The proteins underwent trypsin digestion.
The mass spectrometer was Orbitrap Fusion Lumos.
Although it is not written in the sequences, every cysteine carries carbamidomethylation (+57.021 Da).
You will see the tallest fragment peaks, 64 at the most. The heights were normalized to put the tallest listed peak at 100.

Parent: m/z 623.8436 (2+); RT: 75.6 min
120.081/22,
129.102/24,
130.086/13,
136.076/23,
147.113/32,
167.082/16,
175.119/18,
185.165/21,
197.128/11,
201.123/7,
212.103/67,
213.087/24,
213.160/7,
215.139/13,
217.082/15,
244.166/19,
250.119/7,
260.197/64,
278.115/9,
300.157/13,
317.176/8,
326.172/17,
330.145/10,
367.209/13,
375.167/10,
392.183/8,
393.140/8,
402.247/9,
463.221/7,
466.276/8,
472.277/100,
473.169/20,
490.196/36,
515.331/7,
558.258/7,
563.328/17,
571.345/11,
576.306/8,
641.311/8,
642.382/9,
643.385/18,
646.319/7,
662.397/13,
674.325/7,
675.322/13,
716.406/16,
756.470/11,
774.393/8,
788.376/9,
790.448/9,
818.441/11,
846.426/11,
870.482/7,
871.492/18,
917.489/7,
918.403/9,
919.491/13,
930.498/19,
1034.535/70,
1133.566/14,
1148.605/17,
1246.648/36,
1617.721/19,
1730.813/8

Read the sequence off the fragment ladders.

With m/z 623.8436 and charge 2+, the precursor has a neutral mass of 1245.673 Da.

y ladder, read from the C-terminal end, beginning with water plus a proton (19.018):
y1 175.119: +156.101 = R
y3 402.247: +227.128 = a gap, perhaps A + R, or L/I + N, or Q + V
y4 515.331: +113.084 = L/I
y5 662.397: +147.066 = F
y6 790.448: +128.051 = Q
y7 919.491: +129.043 = E
y8 1034.535: +115.044 = D
From: last y ion; to: whole peptide (MH+); difference: 212.14 = a gap, perhaps L/I + V

Partial sequence: <gap 212.14>DEQFL<gap 227.128>R. L stands for leucine or isoleucine, which have the same mass.

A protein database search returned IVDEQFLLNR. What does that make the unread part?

IV weighs 212.152, for the gap of 212.14.
LN weighs 227.127, for the gap of 227.128.
Whole peptide: calculated 1245.672 Da, measured 1245.673.

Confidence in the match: very strong
Explained peaks:
1034.535  y8
120.081  imm F
185.165  a2
175.119  y1
662.397  y5
919.491  y7
402.247  y3
790.448  y6
515.331  y4
213.160  b2